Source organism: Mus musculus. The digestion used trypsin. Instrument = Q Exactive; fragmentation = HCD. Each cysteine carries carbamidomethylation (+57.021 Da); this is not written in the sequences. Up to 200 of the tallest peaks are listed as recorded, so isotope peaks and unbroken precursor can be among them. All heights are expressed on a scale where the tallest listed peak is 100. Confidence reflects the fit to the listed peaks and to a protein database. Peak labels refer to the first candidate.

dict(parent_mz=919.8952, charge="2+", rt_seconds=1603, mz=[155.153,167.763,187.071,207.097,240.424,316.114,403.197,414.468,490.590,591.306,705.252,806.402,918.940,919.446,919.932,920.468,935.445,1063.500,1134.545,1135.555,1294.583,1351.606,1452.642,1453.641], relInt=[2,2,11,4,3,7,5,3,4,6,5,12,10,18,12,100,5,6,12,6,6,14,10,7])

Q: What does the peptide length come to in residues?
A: Length: 17 residues.

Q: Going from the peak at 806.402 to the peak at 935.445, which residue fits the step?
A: The gap amounts to 129.043; the matching residue is glutamate (E) at residue mass 129.043.

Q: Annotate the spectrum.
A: y2 +TS at 207.10, y5 +RVE at 591.31, y7 +SQ at 806.40, y8 +E at 935.45, y9 +Q at 1063.50, y10 +A at 1134.55, y11 +C at 1294.58, y12 +G at 1351.61, y13 +T at 1452.64, b2 +GE at 187.07, b3 +E at 316.11, b7 at 705.25, y10 13C at 1135.56, y13 13C at 1453.64

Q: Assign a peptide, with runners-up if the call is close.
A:
- GEEATGCAQESQRVETS: confident, 99%